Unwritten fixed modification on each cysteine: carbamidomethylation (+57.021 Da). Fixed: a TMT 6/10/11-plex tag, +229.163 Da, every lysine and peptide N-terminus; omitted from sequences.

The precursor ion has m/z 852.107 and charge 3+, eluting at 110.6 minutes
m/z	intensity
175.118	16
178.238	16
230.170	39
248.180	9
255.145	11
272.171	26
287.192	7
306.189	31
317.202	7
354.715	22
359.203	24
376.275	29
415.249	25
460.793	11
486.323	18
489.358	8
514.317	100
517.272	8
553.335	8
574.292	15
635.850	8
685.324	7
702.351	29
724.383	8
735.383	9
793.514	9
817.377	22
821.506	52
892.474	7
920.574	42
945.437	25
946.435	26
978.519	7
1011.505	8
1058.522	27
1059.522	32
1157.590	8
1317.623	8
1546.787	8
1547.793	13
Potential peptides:
#1 GQVPPLVTTDCVIQDQGSASPR - 99%
Molecular formula: C105[13C]4H181N30[15N]O37S
From protein: SEC24 homolog D, COPII coat complex component (SEC24D, A0ABI7XND6)
Order not fixed by the main ion series: P4-L6, T8-D10, S18-A19
Peak annotations:
y1 175.12
tag ion 230.17
y2-NH3 255.15
y2 272.17
b1 287.19
y3 359.20
b2 415.25
a3 486.32
b3 514.32
y5 517.27
y6 574.29
y7-NH3 685.32
y7 702.35
a6 793.51
y8 817.38
b6 821.51
b7 920.57
y9 945.44
y9 M+1 946.44
y10 1058.52
y10 M+1 1059.52
y11 1157.59
y12 1317.62

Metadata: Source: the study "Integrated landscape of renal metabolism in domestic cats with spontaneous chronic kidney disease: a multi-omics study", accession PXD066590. Origin (species): Felis catus. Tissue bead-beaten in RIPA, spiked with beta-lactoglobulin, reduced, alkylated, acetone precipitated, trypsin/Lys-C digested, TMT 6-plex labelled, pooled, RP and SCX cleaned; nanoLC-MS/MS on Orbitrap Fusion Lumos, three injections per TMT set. Experimental condition: material: kidney cortex. Cleaved with trypsin. For these measurements the instrument was Orbitrap Fusion Lumos.